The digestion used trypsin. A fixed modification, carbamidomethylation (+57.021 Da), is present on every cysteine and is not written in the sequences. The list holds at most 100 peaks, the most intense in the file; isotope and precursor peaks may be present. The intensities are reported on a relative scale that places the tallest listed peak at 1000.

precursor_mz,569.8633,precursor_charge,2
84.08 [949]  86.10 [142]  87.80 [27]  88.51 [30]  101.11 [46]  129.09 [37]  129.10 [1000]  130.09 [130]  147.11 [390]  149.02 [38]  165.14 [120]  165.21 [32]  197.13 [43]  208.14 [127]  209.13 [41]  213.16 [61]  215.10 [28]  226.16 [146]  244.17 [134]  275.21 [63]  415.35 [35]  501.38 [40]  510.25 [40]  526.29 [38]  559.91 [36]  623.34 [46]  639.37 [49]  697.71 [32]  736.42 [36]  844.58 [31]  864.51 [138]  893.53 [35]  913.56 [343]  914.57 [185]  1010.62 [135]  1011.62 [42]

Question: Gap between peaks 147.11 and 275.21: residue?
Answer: The interval measures 128.10 and matches lysine (K), residue mass 128.09.

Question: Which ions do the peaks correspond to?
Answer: 147.11: y1, 275.21: y2, 501.38: y4, 913.56: y8, 1010.62: y9, 226.16: b2, 864.51: b8, 129.10: y1-H2O, 130.09: y1-NH3, 208.14: b2-H2O, 209.13: b2-NH3, 101.11: a1, 526.29: internal PVTDL, 623.34: internal PPVTDL, 84.08: imm K-NH3, 86.10: imm L/I, 914.57: y8 13C, 1011.62: y9 13C

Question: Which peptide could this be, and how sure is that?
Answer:
- KPPVTDLIKK, probability 0.99

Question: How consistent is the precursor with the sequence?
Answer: Taking 569.8633 as the calculated m/z, the error equals -0.1 ppm.

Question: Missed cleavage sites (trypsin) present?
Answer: The count is 1, after K9.

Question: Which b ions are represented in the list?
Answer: b2 and b8.

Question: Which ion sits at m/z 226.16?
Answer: m/z 226.16 corresponds to b2, i.e. the first 2 residues (KP), charge 1+.